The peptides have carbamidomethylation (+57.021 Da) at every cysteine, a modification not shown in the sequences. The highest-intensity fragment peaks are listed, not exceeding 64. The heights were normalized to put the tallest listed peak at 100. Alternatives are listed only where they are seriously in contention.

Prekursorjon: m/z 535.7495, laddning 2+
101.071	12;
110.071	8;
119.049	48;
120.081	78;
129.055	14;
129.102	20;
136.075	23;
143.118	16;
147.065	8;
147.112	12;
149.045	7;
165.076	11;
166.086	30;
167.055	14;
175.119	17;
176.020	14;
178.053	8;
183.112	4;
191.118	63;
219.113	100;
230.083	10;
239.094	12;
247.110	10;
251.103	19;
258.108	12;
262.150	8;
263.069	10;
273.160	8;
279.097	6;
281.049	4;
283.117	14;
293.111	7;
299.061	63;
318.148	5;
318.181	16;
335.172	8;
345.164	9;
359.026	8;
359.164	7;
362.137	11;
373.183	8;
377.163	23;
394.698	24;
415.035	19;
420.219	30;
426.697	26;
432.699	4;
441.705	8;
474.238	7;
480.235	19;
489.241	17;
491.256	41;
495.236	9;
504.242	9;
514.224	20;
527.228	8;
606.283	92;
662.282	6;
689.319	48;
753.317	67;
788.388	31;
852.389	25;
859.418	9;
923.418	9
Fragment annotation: immonium F = 120.081, y1 = 175.119, a2 = 191.118, b2 = 219.113, internal-VM(+15.99) = 247.110, internal-M(+15.99)D = 263.069, internal-AVM(+15.99) = 318.148, b3 = 318.181, y7-CH4SO++ = 345.164, internal-VM(+15.99)D = 362.137, y7++ = 377.163, y8-CH4SO++ = 394.698, y4 = 420.219, y8++ = 426.697, y5 = 491.256, y6 = 606.283, y7-CH4SO = 689.319, y7 = 753.317, y8-CH4SO = 788.388, y8 = 852.389, y9 = 923.418
Best match: FAVM(+15.99)DASTGR
P(correct): 99%
Modifications: oxidation on M4; Chemical formula: C44H71N13O16S; Explained intensity: 56%; Backbone bonds with an ion: 7 of 9; Protein's organism: Dictyostelium discoideum; Observed mass: 1069.484 Da; Order not shown by the fragments: S7-G9

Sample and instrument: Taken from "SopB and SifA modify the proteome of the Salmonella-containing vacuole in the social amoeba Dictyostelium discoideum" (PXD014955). Species in the dataset: Dictyostelium discoideum and Salmonella enterica subsp. enterica serovar Typhimurium str. 14028S. The sample: fraction: gel slice 3. Protein cleavage by trypsin. The mass spectrometer used was Q Exactive, with HCD as the fragmentation method.